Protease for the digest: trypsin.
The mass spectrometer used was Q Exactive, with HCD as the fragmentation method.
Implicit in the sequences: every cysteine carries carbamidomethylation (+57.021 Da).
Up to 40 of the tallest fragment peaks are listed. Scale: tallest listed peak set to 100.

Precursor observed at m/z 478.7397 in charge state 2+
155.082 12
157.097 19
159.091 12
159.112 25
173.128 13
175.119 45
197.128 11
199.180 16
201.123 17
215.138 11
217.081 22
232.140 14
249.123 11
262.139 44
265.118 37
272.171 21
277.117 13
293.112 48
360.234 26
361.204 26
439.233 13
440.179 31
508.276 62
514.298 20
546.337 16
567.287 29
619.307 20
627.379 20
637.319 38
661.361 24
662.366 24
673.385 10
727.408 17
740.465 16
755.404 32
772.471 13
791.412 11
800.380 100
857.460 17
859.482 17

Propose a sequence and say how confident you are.
GVYQ(deam)FVDK (0.99)

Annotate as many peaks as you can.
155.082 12 n/a
157.097 19 b2
159.091 12 n/a
159.112 25 n/a
173.128 13 n/a
175.119 45 n/a
197.128 11 n/a
199.180 16 n/a
201.123 17 n/a
215.138 11 n/a
217.081 22 n/a
232.140 14 n/a
249.123 11 n/a
262.139 44 y2
265.118 37 n/a
272.171 21 n/a
277.117 13 n/a
293.112 48 n/a
360.234 26 n/a
361.204 26 y3
439.233 13 n/a
440.179 31 internal YQ(deam)F
508.276 62 y4
514.298 20 n/a
546.337 16 n/a
567.287 29 n/a
619.307 20 y5-H2O
627.379 20 n/a
637.319 38 y5
661.361 24 n/a
662.366 24 n/a
673.385 10 n/a
727.408 17 n/a
740.465 16 n/a
755.404 32 n/a
772.471 13 n/a
791.412 11 n/a
800.380 100 y6
857.460 17 n/a
859.482 17 n/a

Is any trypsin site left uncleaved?
None present.

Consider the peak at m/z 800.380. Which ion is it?
m/z 800.380 = y6; the last 6 residues (YQFVDK), charge 1+.

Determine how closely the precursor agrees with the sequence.
theoretical_mz=478.7398; error=-0.3 ppm.